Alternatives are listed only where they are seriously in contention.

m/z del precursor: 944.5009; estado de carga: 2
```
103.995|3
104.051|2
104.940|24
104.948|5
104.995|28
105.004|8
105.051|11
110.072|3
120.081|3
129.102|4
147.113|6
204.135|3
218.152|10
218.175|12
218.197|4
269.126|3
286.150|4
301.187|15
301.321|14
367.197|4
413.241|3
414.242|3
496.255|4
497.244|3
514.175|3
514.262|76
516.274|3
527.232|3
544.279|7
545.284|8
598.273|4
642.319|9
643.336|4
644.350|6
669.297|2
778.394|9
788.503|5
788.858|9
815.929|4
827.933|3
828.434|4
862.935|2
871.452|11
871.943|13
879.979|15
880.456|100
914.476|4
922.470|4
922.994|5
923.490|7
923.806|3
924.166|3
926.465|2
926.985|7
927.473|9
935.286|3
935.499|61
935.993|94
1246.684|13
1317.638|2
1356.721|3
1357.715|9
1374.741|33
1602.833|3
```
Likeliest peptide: ERLDQPMTEIVSRVSK
Posterior probability: 0.99
Competing matches: none in contention
Formula: C79H138N24O27S
Error: -0.6 ppm
Explained intensity: 50%
Backbone bonds with an ion: 8 of 15
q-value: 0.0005
Identified fragments:
147.11: y1
788.50: y7
1246.68: y11
1374.74: y12
1602.83: y14
879.98: y15^2
286.15: b2
514.26: b4
642.32: b5
778.39: b13^2
827.93: b14^2
871.45: b15^2
129.10: y1-H2O
1356.72: y12-H2O
1357.72: y12-NH3
269.13: b2-NH3
496.26: b4-H2O
497.24: b4-NH3
862.94: b15-NH3^2
935.50: p-H2O^2
935.99: p-NH3^2
104.05: imm. M
828.43: b14^2 iso1

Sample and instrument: Sample: Mus musculus. Recorded for this sample: strain: C57BL/10J; extract: SDS lysate, MED FASP LysC and trypsin digest. Digestion of the proteins employed trypsin. These are HCD spectra acquired on Q Exactive HF.